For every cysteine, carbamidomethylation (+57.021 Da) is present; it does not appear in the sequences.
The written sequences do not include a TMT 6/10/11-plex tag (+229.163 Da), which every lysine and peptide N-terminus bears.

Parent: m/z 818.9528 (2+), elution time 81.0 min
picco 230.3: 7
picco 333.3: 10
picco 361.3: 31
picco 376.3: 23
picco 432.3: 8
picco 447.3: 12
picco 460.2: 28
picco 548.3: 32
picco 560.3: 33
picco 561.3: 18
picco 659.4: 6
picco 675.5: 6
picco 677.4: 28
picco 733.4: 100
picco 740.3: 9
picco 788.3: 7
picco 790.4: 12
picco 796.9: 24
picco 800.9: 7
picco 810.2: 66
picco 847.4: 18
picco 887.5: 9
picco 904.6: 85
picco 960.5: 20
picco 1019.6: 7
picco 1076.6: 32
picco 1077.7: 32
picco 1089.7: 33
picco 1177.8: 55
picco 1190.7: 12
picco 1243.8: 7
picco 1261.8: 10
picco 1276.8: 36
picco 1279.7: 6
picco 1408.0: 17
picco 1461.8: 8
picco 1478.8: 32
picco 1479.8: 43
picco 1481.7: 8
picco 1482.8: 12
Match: MVTGDNIETAK (0.99)
Theoretical neutral mass: 1635.8908 Da
Mass error: +0.2 ppm
Bonds covered: 10 of 10
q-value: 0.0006
Residues whose order the peaks leave open: none
Fragment matches:
picco 230.3: 7 ?
picco 333.3: 10 a(1)
picco 361.3: 31 b(1)
picco 376.3: 23 y(1)
picco 432.3: 8 a(2)
picco 447.3: 12 y(2)
picco 460.2: 28 b(2)
picco 548.3: 32 y(3)
picco 560.3: 33 ?
picco 561.3: 18 ?
picco 659.4: 6 y(4)-H2O
picco 675.5: 6 ?
picco 677.4: 28 y(4)
picco 733.4: 100 b(5)
picco 740.3: 9 ?
picco 788.3: 7 ?
picco 790.4: 12 y(5)
picco 796.9: 24 ?
picco 800.9: 7 ?
picco 810.2: 66 p-H2O(2+)
picco 847.4: 18 b(6)
picco 887.5: 9 y(6)-NH3
picco 904.6: 85 y(6)
picco 960.5: 20 b(7)
picco 1019.6: 7 y(7)
picco 1076.6: 32 y(8)
picco 1077.7: 32 ?
picco 1089.7: 33 b(8)
picco 1177.8: 55 y(9)
picco 1190.7: 12 b(9)
picco 1243.8: 7 b(10)-H2O
picco 1261.8: 10 b(10)
picco 1276.8: 36 y(10)
picco 1279.7: 6 ?
picco 1408.0: 17 ?
picco 1461.8: 8 ?
picco 1478.8: 32 ?
picco 1479.8: 43 ?
picco 1481.7: 8 ?
picco 1482.8: 12 ?

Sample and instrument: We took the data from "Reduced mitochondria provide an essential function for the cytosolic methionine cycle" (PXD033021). The sample comes from Paratrimastix pyriformis. Digestion: trypsin. Instrument: Orbitrap Fusion; fragmentation: CID. Fragments were measured at unit resolution, so match them within 0.5 m/z.